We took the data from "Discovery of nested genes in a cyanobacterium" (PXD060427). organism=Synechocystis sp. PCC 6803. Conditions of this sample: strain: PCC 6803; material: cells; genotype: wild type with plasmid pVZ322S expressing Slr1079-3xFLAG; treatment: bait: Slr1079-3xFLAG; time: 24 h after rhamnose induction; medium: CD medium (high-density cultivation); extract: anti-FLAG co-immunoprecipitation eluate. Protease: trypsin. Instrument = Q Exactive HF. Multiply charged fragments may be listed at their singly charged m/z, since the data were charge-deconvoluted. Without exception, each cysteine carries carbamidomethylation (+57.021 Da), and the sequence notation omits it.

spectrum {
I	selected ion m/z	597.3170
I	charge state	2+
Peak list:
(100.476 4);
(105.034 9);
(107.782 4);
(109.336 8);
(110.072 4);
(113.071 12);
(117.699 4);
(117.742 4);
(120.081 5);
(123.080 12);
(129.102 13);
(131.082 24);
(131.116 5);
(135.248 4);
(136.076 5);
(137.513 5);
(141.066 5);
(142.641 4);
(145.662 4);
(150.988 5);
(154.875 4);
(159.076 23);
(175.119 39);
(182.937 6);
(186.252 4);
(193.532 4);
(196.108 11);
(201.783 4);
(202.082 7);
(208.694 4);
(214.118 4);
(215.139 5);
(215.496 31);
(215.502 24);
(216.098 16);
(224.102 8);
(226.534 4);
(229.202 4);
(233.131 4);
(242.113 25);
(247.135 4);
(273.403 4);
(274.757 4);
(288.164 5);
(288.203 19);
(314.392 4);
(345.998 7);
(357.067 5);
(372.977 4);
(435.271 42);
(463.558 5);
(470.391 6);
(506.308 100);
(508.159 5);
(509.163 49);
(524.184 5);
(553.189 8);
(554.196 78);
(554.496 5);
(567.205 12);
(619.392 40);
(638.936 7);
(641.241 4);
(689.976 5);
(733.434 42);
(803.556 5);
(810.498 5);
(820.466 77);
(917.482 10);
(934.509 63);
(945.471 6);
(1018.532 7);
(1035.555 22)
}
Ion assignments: 175.119: y1 +R, 288.203: y2 +L, 435.271: y3 +F, 506.308: y4 +A, 619.392: y5 +L, 733.434: y6 +N, 820.466: y7 +S, 934.509: y8 +N, 1035.555: y9 +T, 159.076: b2 +GT, 917.482: y8-NH3, 1018.532: y9-NH3, 141.066: b2-H2O, 242.113: b3-H2O, 131.082: a2, 202.082: internal-NS, 216.098: internal-TN, 120.081: imm(F)
Top candidate: GTTNSNLAFLR [99%]
Monoisotopic mass: 1192.6200 Da | Bond coverage: 9 of 10 | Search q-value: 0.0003 | Species: Synechocystis sp. | Residues the ladder does not order: G1-T2